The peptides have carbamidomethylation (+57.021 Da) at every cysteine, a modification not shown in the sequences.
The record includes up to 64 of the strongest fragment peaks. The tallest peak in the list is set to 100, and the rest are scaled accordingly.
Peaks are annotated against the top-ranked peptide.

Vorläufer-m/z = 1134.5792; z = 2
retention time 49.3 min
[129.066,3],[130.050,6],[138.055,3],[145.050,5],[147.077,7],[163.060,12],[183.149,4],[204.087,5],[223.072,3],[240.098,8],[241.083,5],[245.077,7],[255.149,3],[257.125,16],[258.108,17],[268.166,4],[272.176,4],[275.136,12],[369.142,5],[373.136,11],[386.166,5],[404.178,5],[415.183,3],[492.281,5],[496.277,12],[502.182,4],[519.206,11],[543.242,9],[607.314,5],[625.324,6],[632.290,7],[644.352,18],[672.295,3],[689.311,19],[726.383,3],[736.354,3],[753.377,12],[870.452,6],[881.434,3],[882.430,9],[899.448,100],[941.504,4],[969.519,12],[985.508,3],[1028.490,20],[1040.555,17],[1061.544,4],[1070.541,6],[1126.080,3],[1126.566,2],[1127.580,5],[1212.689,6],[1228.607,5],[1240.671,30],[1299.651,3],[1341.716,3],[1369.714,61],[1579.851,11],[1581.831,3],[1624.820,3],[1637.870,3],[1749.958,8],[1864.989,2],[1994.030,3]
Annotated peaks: 147.08 y(1) | 275.14 y(2) | 404.18 y(3) | 519.21 y(4) | 632.29 y(5) | 689.31 y(6) | 899.45 y(8) | 1028.49 y(9) | 1228.61 y(11) | 1299.65 y(12) | 1624.82 y(15) | 644.35 b(5) | 870.45 b(7) | 969.52 b(8) | 1040.56 b(9) | 1127.58 b(10) | 1240.67 b(11) | 1369.71 b(12) | 1579.85 b(14) | 1749.96 b(16) | 1864.99 b(17) | 1994.03 b(18) | 1061.54 b(19)++ | 129.07 y(1)-H2O | 130.05 y(1)-NH3 | 257.13 y(2)-H2O | 258.11 y(2)-NH3 | 386.17 y(3)-H2O | 502.18 y(4)-NH3 | 881.43 y(8)-H2O | 882.43 y(8)-NH3 | 272.18 a(2) | 1341.72 a(12) | 245.08 internal-DE | 268.17 internal-PLG | 373.14 internal-DEQ | 415.18 internal-GLDE | 496.28 internal-PLGLD | 625.32 internal-PLGLDE
Candidates:
1. WLSTRPEVASIEPLGLDEQQ	0.98
Calculated monoisotopic mass: 2267.1434 Da; Precursor mass error: +0.2 ppm; Protein: Nuclear pore membrane glycoprotein 210 (NUP210, Q8TEM1); Protein's organism: Homo sapiens; Residues the ladder does not order: W1-R5, P6-E7, P13-L14

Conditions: Source species: Homo sapiens. How were the ions fragmented? By HCD.